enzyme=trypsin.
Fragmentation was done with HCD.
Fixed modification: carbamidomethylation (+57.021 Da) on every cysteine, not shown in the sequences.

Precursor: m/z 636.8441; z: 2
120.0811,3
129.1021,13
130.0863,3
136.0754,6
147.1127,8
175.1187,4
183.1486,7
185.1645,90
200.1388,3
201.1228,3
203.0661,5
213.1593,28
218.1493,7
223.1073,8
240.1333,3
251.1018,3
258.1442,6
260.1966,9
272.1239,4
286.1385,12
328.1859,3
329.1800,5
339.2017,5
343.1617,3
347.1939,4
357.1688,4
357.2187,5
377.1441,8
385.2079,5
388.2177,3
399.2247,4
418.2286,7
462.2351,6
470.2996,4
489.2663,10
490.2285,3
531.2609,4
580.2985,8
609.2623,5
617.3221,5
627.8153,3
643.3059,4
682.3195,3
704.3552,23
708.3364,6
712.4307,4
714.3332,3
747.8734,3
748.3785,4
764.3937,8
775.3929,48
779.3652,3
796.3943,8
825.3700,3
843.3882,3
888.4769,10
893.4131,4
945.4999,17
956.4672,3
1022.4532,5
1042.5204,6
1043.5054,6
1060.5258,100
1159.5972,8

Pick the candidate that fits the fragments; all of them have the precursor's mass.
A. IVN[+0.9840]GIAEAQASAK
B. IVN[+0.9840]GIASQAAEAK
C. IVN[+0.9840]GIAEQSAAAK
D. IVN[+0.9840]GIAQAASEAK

Result: B, IVN[+0.9840]GIASQAAEAK. How many b and y ions match? 12 for A, 16 for B, 12 for C and 13 for D.

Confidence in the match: 99%
Ions assigned: 129.1021 is y(1)-H2O | 130.0863 is y(1)-NH3 | 147.1127 is y(1) | 185.1645 is a(2) | 200.1388 is y(2)-H2O | 201.1228 is y(2)-NH3 | 213.1593 is b(2) | 218.1493 is y(2) | 272.1239 is int(VN[+0.9840]G) | 286.1385 is int(N[+0.9840]GI) | 328.1859 is b(3) | 329.1800 is y(3)-H2O | 343.1617 is int(AAEA) | 347.1939 is y(3) | 385.2079 is b(4) | 418.2286 is y(4) | 489.2663 is y(5) | 580.2985 is y(12)^2+ | 617.3221 is y(6) | 704.3552 is y(7) | 775.3929 is y(8) | 888.4769 is y(9) | 945.4999 is y(10) | 1042.5204 is y(11)-H2O | 1043.5054 is y(11)-NH3 | 1060.5258 is y(11) | 1159.5972 is y(12)